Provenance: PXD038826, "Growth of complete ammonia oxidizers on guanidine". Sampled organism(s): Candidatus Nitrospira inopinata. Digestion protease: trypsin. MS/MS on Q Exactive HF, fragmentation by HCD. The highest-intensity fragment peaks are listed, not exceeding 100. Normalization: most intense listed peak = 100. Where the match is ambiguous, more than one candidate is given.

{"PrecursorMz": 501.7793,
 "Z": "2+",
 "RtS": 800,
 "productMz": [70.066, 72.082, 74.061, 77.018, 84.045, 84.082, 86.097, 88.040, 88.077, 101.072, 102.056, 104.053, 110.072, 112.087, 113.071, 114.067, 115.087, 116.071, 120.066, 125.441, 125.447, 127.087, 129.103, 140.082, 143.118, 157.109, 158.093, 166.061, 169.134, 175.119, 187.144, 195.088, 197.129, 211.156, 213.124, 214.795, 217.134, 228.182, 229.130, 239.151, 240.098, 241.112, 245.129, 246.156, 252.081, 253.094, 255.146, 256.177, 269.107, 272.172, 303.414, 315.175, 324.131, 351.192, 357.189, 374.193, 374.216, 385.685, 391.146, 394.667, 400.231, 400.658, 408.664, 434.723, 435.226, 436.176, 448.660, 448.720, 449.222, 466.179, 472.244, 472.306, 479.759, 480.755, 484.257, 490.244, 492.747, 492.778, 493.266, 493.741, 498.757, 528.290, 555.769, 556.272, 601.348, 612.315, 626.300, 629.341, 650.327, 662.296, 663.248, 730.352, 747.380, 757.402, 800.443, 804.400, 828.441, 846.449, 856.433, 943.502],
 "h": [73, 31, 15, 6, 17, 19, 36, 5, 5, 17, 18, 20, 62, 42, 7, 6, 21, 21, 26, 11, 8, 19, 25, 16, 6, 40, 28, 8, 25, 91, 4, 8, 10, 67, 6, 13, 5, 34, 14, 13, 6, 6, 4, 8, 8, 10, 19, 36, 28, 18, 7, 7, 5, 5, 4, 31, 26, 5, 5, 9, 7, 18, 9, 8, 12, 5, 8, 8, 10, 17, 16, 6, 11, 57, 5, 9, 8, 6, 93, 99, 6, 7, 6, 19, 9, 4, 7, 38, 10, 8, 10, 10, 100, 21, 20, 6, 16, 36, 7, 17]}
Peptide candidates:
1. RVPFEQAR [firm, 99%]
Modifications: none
Molecular formula: C44H71N15O12
Monoisotopic mass: 1001.5407 Da
Error: +3.4 ppm
Explained intensity: 47%
Source protein: Phosphoglucomutase (pgm, A0A0S4KRX0)
Residues: 191-198
Stretches of unproven order: F4-E5
Interpreted peaks: 175.119 is y1, 246.156 is y2, 374.216 is y3, 650.327 is y5, 747.380 is y6, 374.193 is y6 2+, 846.449 is y7, 256.177 is b2, 629.341 is b5, 315.175 is b5 2+, 757.402 is b6, 828.441 is b7, 157.109 is y1-H2O, 158.093 is y1-NH3, 229.130 is y2-NH3, 357.189 is y3-NH3, 730.352 is y6-NH3, 239.151 is b2-NH3, 612.315 is b5-NH3, 228.182 is a2, 601.348 is a5, 800.443 is a7, 492.778 is precursor-H2O 2+, 493.266 is precursor-NH3 2+, 70.066 is immonium P, 72.082 is immonium V, 84.045 is immonium E-H2O, 101.072 is immonium Q, 102.056 is immonium E, 112.087 is immonium R-NH3